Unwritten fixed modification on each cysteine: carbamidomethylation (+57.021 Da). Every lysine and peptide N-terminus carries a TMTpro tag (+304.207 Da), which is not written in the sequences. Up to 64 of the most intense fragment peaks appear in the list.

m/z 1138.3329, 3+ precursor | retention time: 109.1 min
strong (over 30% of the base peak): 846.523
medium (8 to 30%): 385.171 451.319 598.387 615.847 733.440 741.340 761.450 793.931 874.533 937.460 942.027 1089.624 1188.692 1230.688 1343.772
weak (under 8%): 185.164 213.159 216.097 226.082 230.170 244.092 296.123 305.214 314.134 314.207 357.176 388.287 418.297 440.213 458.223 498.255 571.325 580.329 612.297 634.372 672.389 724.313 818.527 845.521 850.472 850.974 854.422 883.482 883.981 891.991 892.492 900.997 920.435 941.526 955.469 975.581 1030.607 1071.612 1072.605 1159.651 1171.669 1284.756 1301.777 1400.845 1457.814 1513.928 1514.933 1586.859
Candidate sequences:
- ITDVIPSEAINELTVLVLVNTIYFK (99%)
Calculated mass: 3411.9766 Da
Precursor error: +0.1 ppm
Intensity explained: 72%
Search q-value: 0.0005
Species: Homo sapiens
Precursor neutral mass: 3411.977 Da
Residues whose order the peaks leave open: T2-D3, P6-S7, L13-V15
Fragment assignments:
451.319 y1
598.387 y2
761.450 y3
874.533 y4
975.581 y5
1089.624 y6
1188.692 y7
1301.777 y8
1400.845 y9
1513.928 y10
418.297 b1
634.372 b3
733.440 b4
846.523 b5
1030.607 b7
1159.651 b8
1230.688 b9
1343.772 b10
1457.814 b11
1586.859 b12
1071.612 y6-18
1072.605 y6-17
1171.669 y7-17
1284.756 y8-17
818.527 a5
185.164 int(VI-28)
213.159 int(VI)
216.097 int(NT)
226.082 int(NE-18)
244.092 int(NE)
296.123 int(PSE-18)
314.134 int(PSE)
314.207 int(LTV)
357.176 int(INE)
385.171 int(PSEA)
458.223 int(NELT)
498.255 int(PSEAI)
612.297 int(PSEAIN)
305.214 intact tag
1514.933 y10 isotope

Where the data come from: The sample was obtained from Homo sapiens. The digest was prepared with trypsin. Which instrument and fragmentation? Orbitrap Exploris 480 and HCD.